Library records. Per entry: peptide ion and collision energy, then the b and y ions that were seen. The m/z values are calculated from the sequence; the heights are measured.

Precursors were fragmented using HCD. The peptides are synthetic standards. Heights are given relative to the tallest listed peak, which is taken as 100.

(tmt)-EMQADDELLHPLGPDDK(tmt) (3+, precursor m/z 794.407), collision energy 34
352.195 6 y4 2+
359.213 7 b1
376.276 37 y1
380.706 8 y5 2+
437.248 3 y6 2+
485.774 36 y7 2+
490.253 5 b2
491.303 23 y2
554.303 15 y8 2+
606.330 3 y3
610.845 2 y9 2+
618.312 11 b3
667.388 2 y10 2+
689.349 7 b4
703.382 25 y4
706.340 33 b10 2+
731.909 3 y11 2+
754.866 6 b11 2+
760.404 59 y5
789.422 2 y12 2+
804.376 15 b5
811.408 7 b12 2+
839.919 7 b13 2+
873.488 19 y6
919.403 20 b6
945.959 2 b15 2+
946.484 1 y15 2+
970.541 100 y7
1003.472 2 b16 2+
1012.004 1 y16 2+
1048.445 41 b7
1107.600 4 y8
1161.530 46 b8
1274.614 62 b9
1411.672 6 b10

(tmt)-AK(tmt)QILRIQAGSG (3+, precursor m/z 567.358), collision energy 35
163.071 57 y2
220.093 14 y3
301.207 18 b1
329.736 31 b2 2+
393.766 55 b3 2+
419.188 14 y5
450.308 100 b4 2+
506.850 45 b5 2+
584.900 27 b6 2+
641.442 31 b7 2+
700.433 45 y11 2+
705.471 41 b8 2+
740.990 22 b9 2+
769.501 55 b10 2+
801.458 27 y8
914.542 14 y9
1042.600 16 y10

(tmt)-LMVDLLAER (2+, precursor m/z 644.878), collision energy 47
175.119 100 y1
304.162 11 y2
343.254 49 b1
375.199 10 y3
474.295 34 b2
488.283 6 y4
573.363 13 b3
601.367 49 y5
688.390 94 b4
716.394 4 y6
801.474 18 b5
815.462 3 y7
914.558 3 b6
946.503 5 y8

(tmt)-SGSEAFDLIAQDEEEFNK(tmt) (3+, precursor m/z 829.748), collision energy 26
376.276 46 y1
490.319 93 y2
637.387 82 y3
661.335 48 b5
766.430 39 y4
895.472 32 y5
923.431 100 b7
1024.515 24 y6
1036.515 83 b8
1139.542 32 y7
1149.599 73 b9
1220.636 23 b10
1267.600 20 y8
1338.637 25 y9

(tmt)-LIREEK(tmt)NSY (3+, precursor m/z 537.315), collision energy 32
182.081 48 y1
269.113 59 y2
306.723 41 b3 2+
343.254 93 b1
371.245 20 b4 2+
383.156 7 y3
435.766 52 b5 2+
456.338 89 b2
577.804 13 y7 2+
614.395 20 b6 2+
634.346 85 y8 2+
740.414 100 y4
869.457 37 y5
870.525 33 b5
998.499 35 y6